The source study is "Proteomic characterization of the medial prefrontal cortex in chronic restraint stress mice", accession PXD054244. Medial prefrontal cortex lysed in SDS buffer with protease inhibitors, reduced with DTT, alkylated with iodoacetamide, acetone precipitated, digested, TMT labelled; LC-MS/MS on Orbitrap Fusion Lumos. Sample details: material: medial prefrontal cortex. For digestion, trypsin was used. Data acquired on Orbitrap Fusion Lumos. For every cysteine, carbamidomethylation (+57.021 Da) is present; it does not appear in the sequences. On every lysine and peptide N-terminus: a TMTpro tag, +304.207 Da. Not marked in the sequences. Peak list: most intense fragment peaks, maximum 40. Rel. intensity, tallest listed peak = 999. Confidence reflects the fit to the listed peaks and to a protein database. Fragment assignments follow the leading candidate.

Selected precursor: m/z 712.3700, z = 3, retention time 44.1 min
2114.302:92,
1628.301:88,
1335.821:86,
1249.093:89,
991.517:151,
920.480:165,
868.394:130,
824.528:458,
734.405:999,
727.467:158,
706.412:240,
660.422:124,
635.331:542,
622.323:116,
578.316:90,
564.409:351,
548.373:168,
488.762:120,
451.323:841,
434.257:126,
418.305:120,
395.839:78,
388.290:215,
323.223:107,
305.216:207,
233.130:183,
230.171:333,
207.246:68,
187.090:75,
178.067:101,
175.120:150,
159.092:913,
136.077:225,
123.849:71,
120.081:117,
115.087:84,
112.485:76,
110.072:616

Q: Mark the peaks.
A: 451.323 y1 | 564.409 y2 | 727.467 y3 | 824.528 y4 | 578.316 b3 | 635.331 b4 | 734.405 b5 | 920.480 b6 | 991.517 b7 | 706.412 a5 | 136.077 imm. Y | 159.092 imm. W | 305.216 whole tag

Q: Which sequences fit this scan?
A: DSAGVWACCPYLK (confidence 99%)

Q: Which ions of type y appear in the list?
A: y1, y2, y3 and y4.